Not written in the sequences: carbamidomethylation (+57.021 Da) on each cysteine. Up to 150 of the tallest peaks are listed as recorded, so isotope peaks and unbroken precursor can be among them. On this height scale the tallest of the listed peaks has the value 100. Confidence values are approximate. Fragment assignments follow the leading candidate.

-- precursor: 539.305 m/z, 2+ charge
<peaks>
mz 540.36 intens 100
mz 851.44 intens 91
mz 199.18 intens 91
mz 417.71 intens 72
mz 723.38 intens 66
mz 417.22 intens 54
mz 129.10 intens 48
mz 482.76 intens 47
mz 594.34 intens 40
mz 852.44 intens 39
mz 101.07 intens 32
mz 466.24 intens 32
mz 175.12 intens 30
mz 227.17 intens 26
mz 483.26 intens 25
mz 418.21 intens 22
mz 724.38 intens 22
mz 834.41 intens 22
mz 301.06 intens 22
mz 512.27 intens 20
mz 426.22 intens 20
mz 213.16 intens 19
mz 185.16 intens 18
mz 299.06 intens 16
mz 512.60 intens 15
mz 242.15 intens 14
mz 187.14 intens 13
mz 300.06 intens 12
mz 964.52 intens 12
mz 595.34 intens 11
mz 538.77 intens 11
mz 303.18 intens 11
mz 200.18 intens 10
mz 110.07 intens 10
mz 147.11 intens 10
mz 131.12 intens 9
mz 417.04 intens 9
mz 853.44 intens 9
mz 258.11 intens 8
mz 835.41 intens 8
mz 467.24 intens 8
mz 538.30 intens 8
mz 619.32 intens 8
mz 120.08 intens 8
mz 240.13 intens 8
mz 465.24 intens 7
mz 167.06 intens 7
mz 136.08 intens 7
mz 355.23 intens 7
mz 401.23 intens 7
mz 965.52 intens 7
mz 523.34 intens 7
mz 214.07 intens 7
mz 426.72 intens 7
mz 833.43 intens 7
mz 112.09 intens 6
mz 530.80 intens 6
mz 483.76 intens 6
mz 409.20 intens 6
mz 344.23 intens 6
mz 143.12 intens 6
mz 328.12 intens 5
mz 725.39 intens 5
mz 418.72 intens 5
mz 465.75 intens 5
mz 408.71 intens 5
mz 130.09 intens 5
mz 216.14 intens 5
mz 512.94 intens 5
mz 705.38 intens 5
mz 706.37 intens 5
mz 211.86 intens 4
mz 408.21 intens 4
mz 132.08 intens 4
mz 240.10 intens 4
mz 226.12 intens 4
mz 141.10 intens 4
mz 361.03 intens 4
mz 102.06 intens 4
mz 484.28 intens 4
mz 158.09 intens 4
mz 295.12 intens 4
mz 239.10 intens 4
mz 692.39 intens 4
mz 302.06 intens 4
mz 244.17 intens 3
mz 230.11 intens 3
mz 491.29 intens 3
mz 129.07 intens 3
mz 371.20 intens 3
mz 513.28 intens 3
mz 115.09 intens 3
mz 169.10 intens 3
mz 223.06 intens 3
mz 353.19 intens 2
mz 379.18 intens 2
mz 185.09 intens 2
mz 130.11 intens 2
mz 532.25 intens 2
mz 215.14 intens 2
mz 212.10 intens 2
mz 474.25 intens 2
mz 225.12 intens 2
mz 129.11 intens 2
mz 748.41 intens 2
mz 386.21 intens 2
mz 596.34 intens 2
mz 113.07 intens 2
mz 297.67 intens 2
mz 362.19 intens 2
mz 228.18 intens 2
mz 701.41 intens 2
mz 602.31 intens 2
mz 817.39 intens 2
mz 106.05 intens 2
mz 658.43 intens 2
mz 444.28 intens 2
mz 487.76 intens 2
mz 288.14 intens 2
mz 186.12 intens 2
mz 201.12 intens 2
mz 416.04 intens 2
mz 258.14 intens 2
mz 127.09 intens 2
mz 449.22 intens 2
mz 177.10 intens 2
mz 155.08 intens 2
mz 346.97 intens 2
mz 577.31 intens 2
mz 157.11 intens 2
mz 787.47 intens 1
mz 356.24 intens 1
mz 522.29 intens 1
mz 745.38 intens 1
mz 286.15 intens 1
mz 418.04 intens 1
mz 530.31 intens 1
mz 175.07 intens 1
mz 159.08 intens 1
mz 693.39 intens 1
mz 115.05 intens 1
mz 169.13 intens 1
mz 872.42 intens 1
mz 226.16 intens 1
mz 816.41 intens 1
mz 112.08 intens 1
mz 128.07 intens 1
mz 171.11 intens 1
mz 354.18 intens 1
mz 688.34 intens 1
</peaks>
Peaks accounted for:
175.12	y1+
303.18	y2+
466.24	y3+
594.34	y4+
297.67	y4++
723.38	y5+
362.19	y5++
851.44	y6+
426.22	y6++
964.52	y7+
482.76	y7++
227.17	b2+
355.23	b3+
484.28	b4+
157.11	y1-H2O+
158.09	y1-NH3+
286.15	y2-NH3+
449.22	y3-NH3+
577.31	y4-NH3+
353.19	y5-H2O++
833.43	y6-H2O+
834.41	y6-NH3+
417.22	y6-H2O++
417.71	y6-NH3++
474.25	y7-NH3++
199.18	a2+
530.80	prec-NH3++
230.11	internal-QE-CO
240.10	internal-QE-H2O
240.13	internal-EK-H2O
242.15	internal-LQ
258.11	internal-QE
258.14	internal-EK
386.21	internal-QEK
101.07	imm. Q
102.06	imm. E
112.09	imm. R-NH3
129.11	imm. R
136.08	imm. Y
200.18	a2+ iso1
228.18	b2+ iso1
356.24	b3+ iso1
418.21	y6-NH3++ iso1
418.72	y6-NH3++ iso2
426.72	y6++ iso1
467.24	y3+ iso1
483.26	y7++ iso1
483.76	y7++ iso2
595.34	y4+ iso1
596.34	y4+ iso2
724.38	y5+ iso1
725.39	y5+ iso2
835.41	y6-NH3+ iso1
852.44	y6+ iso1
853.44	y6+ iso2
965.52	y7+ iso1
Matches:
#1 LLQEKYQR: 0.99
Backbone bonds with an ion: 7 of 7
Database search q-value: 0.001
Protein: LIM domain only 7 (Lmo7, A0AAQ4VMW3)
Residues: 1252-1259
Observed mass: 1076.595 Da

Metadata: Sample origin: Mus musculus. The study examines how the lncRNA EPR induces Mettl7a1 in mouse mammary gland cells and what METTL7A1 does in the cytoplasm. Mass spectrometry identified proteins co-purifying with FLAG-tagged METTL7A1 in NMuMG cells compared with mock cells, pointing to translation initiation factors and RNA-binding proteins. Anti-FLAG immunoaffinity purification from lysates of NMuMG cells stably expressing FLAG-METTL7A1 or empty vector; proteins analysed by LC-MS/MS on a Q Exactive. The proteins had been digested by trypsin. Spectrometer: Q Exactive.